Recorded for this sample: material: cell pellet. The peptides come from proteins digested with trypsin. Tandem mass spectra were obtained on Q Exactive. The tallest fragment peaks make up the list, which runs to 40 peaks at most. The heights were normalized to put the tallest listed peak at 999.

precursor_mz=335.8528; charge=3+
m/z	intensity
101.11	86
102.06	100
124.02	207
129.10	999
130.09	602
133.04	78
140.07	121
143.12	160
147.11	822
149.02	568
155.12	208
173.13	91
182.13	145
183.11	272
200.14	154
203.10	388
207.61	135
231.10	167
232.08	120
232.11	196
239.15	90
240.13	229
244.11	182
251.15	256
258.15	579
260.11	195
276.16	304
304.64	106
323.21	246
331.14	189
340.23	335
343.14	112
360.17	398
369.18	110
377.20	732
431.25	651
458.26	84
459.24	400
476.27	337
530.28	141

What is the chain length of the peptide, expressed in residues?
Number of residues: 9.

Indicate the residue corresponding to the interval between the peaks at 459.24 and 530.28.
The observed gap, 71.04, agrees with the residue mass of alanine (A), 71.04.

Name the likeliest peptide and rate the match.
KAC(+57.02)VAVTEK (0.99)

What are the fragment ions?
147.11 [y1], 276.16 [y2], 377.20 [y3], 476.27 [y4], 200.14 [b2], 360.17 [b3], 459.24 [b4], 530.28 [b5], 129.10 [y1-H2O], 130.09 [y1-NH3], 258.15 [y2-H2O], 458.26 [y4-H2O], 182.13 [b2-H2O], 183.11 [b2-NH3], 343.14 [b3-NH3], 101.11 [a1], 203.10 [int(TE-CO)], 231.10 [int(TE)], 232.08 [int(AC(+57.02))], 232.11 [int(C(+57.02)V-CO)], 260.11 [int(C(+57.02)V)], 331.14 [int(AC(+57.02)V)], 102.06 [imm(E)], 133.04 [imm(C(cam))]

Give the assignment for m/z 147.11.
That's y1 at m/z 147.11, in other words the last residue (K), charge 1+.

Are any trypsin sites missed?
1; cleavage was missed after K1.

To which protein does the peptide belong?
YtxH domain-containing protein (HMPREF9195_00296, A0AA87NT15, Treponema medium), residues 30 to 38.

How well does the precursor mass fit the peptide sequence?
The calculated value is m/z 335.8514, and the resulting error is +4.1 ppm.